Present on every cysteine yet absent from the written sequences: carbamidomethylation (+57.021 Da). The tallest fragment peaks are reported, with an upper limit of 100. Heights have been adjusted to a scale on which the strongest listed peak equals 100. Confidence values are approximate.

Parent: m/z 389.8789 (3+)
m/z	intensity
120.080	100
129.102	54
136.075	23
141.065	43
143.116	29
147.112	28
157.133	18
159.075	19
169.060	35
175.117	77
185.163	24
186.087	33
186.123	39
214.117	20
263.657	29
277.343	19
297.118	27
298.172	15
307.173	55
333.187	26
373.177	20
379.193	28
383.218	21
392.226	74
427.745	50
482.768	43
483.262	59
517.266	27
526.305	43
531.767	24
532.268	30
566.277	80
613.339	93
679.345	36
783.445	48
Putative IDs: {"ANQAGLSHTIR": "99%"}
Chemical formula: C48H82N18O16 | Error: -0.6 ppm | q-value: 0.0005 | Source protein: Peptidase M16 N-terminal domain-containing protein (ucr-2.2, Q22370) | Position in protein: 58-68 | Organism: Caenorhabditis elegans | Order taken from the database: A1-N2, G5-L6, H8-I10
Fragment matches: y(1) = 175.117, y(4) = 526.305, y(4) 2+ = 263.657, y(5) = 613.339, y(5) 2+ = 307.173, y(7) = 783.445, y(7) 2+ = 392.226, y(8) 2+ = 427.745, b(2) = 186.087, y(3)-H2O 2+ = 186.123, y(5)-H2O 2+ = 298.172, y(7)-H2O 2+ = 383.218, y(9)-H2O 2+ = 482.768, y(9)-NH3 2+ = 483.262, b(2)-NH3 = 169.060, b(3)-NH3 = 297.118

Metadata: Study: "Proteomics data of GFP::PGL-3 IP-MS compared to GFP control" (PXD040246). The sample was taken from Caenorhabditis elegans. The sample: material: embryos; treatment: heat stress (26 °C); extract: GFP-Trap immunoprecipitation. Protease for the digest: trypsin. Spectra from Orbitrap Exploris 480, fragmentation method HCD.